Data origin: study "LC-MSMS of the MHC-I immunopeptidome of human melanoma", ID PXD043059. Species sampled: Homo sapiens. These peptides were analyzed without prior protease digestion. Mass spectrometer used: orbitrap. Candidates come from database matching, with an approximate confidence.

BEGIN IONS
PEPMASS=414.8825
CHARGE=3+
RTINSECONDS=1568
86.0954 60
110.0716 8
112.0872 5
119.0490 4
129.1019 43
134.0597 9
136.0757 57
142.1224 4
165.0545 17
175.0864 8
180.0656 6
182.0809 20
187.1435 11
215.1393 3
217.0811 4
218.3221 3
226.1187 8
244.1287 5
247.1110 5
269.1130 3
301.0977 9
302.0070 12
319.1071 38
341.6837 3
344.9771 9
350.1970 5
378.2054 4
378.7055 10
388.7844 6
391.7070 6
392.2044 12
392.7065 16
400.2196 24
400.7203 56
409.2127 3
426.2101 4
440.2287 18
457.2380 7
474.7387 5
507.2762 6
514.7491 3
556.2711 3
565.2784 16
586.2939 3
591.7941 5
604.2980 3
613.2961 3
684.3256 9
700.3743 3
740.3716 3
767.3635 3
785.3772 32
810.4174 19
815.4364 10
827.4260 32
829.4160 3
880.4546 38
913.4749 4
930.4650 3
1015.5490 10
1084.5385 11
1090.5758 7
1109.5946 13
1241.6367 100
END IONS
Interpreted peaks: 86.0954 immonium L/I, 136.0757 immonium Y, 785.3772 y7, 182.0809 y1, 565.2784 y10^2, 187.1435 a2, 684.3256 y6, 457.2380 y8^2, 112.0872 immonium R-NH3, 913.4749 y8, 215.1393 b2, 269.1130 y2, 556.2711 y10-H2O^2, 514.7491 y9^2, 409.2127 parent-NH3^3, 613.2961 y5, 767.3635 y7-H2O
Leading candidate: ITDKTARTSSY (confident)
PTMs: none; Error: +0.4 ppm; Matched intensity: 28%; Backbone bonds with an ion: 8 of 10; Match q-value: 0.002; Source protein: Histone-lysine N-methyltransferase NSD2 (NSD2, O96028); Protein's organism: Homo sapiens; Neutral mass: 1241.626 Da